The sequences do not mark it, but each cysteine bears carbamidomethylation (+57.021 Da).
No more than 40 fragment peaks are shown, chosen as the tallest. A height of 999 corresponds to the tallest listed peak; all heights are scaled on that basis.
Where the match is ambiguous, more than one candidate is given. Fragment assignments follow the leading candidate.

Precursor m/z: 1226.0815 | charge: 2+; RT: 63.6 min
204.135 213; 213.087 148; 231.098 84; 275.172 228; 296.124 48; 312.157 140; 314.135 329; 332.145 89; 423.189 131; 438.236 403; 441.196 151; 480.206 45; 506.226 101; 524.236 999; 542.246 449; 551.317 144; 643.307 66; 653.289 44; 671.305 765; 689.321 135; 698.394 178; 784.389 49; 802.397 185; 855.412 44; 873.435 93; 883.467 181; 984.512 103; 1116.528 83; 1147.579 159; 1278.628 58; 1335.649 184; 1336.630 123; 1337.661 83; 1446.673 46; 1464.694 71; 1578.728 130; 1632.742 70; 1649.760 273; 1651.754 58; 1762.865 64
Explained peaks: 524.236 b5-H2O, 671.305 b6-H2O, 542.246 b5, 438.236 y4, 314.135 TET-H2O internal, 1649.760 y15, 275.172 y3, 204.135 y2, 802.397 b7, 1335.649 y12, 883.467 y8, 698.394 y6, 1147.579 y10, 441.196 b4, 213.087 TE-H2O internal, 551.317 y5, 312.157 b3, 689.321 b6, 423.189 b4-H2O, 1578.728 y14, 984.512 y9, 873.435 b8, 332.145 TET internal, 231.098 TE internal, 1116.528 b10, 1464.694 y13, 1632.742 y15-NH3, 1762.865 y16, 1278.628 y11, 784.389 b7-H2O, 1446.673 y13-H2O, 855.412 b8-H2O
First choice: (pyro)-QVTETFIANEGMYTGQFIYAGK
Conf.: confident, 99%
Mods: cyclisation to pyroglutamate on the N-terminus | Formula: C112H163N25O35S | Bond coverage: 17 of 21 | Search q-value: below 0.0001 | Precursor neutral mass: 2450.148 Da

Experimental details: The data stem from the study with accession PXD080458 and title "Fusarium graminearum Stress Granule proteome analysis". Taxonomy: Fusarium graminearum. Stress granule-enriched fraction separated by SDS-PAGE; bands excised and trypsin digested; EASY-nLC-1000 with PepMap C18, 90 min gradient; Q Exactive, positive mode, data-dependent top-10 HCD. Recorded for this sample: extract: stress granule-enriched fraction. Digest: trypsin. Spectrometer: Q Exactive.